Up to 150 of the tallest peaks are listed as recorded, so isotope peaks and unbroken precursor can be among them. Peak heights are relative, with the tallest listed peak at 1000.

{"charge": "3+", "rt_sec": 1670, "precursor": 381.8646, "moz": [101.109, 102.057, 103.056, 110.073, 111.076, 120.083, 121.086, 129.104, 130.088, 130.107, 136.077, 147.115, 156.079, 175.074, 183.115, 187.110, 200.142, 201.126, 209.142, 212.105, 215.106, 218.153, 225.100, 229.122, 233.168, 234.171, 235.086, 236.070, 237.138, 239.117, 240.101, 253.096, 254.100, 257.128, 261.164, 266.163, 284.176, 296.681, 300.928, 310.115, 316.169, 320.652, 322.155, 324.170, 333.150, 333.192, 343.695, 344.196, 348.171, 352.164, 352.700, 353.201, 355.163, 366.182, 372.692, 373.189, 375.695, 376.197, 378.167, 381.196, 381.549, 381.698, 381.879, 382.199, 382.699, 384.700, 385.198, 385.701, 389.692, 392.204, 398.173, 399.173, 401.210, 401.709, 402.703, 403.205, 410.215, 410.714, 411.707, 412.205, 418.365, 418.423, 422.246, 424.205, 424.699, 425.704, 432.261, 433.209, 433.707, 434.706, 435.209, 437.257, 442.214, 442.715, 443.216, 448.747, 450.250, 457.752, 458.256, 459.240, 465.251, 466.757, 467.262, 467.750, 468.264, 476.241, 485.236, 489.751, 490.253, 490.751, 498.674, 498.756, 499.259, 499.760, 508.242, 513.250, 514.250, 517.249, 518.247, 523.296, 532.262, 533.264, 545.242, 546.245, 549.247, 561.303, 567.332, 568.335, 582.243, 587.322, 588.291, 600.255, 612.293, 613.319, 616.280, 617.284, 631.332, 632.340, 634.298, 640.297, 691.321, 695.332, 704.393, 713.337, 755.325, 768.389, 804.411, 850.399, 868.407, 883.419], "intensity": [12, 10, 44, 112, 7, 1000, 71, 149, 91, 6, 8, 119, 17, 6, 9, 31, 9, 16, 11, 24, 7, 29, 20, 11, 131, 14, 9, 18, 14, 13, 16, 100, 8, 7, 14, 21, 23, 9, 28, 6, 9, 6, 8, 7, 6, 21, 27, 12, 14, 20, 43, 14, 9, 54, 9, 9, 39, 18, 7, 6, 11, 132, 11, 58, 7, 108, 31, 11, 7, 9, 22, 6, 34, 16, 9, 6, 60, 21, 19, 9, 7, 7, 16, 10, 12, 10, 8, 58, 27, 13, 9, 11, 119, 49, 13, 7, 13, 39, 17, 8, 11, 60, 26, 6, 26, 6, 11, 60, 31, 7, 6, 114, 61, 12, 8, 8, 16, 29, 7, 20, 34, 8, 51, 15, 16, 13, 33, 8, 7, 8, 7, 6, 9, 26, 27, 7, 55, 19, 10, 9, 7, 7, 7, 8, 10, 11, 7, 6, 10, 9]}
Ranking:
  FLDHVM[Oxidation]THK (secure)
Calculated monoisotopic mass: 1142.5543 Da | Error: +15.5 ppm | Matched intensity: 72% | Bonds covered: 7 of 8 | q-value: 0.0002 | Protein's organism: Carnobacterium maltaromaticum | Neutral mass: 1142.572 Da
Peaks accounted for:
* 101.109 = immonium K
* 110.073 = immonium H
* 111.076 = immonium H isotope
* 120.083 = immonium F
* 121.086 = immonium F isotope
* 129.104 = y1-H2O
* 130.088 = y1-NH3
* 130.107 = y1-H2O isotope
* 147.115 = y1
* 201.126 = LD-CO internal
* 209.142 = HV-CO internal
* 225.100 = DH-CO internal
* 229.122 = LD internal
* 233.168 = a2
* 234.171 = a2 isotope
* 237.138 = HV internal
* 239.117 = TH internal
* 253.096 = DH internal
* 254.100 = DH internal isotope
* 257.128 = b4(2+)
* 261.164 = b2
* 266.163 = y2-H2O
* 284.176 = y2
* 316.169 = y5(2+)
* 352.164 = DHV internal
* 352.700 = y6-CH4SO(2+)
* 353.201 = y6-CH4SO(2+) isotope
* 366.182 = LDH internal
* 375.695 = y6-H2O(2+)
* 376.197 = y6-H2O(2+) isotope
* 384.700 = y6(2+)
* 385.198 = y6(2+) isotope
* 385.701 = y6(2+) 2nd isotope
* 410.215 = y7-CH4SO(2+)
* 410.714 = y7-CH4SO(2+) isotope
* 433.209 = y7-H2O(2+)
* 433.707 = y7-H2O(2+) isotope
* 442.214 = y7(2+)
* 442.715 = y7(2+) isotope
* 443.216 = y7(2+) 2nd isotope
* 465.251 = LDHV internal
* 466.757 = y8-CH4SO(2+)
* 467.262 = y8-CH4SO(2+) isotope
* 468.264 = y4-CH4SO
* 489.751 = y8-H2O(2+)
* 490.253 = y8-H2O(2+) isotope
* 490.751 = y8-H2O(2+) 2nd isotope
* 498.756 = y8(2+)
* 499.259 = y8(2+) isotope
* 499.760 = y8(2+) 2nd isotope
* 513.250 = b4
* 514.250 = y4-H2O
* 532.262 = y4
* 533.264 = y4 isotope
* 567.332 = y5-CH4SO
* 568.335 = y5-CH4SO isotope
* 613.319 = y5-H2O
* 631.332 = y5
* 632.340 = y5 isotope
* 704.393 = y6-CH4SO
* 768.389 = y6
* 883.419 = y7

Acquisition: Sample details: material: bacterial cells; medium: meat simulation medium; time: exponential growth phase. Enzymatic digestion was performed using trypsin. Tandem mass spectra were obtained on Q Exactive HF-X by means of HCD fragmentation.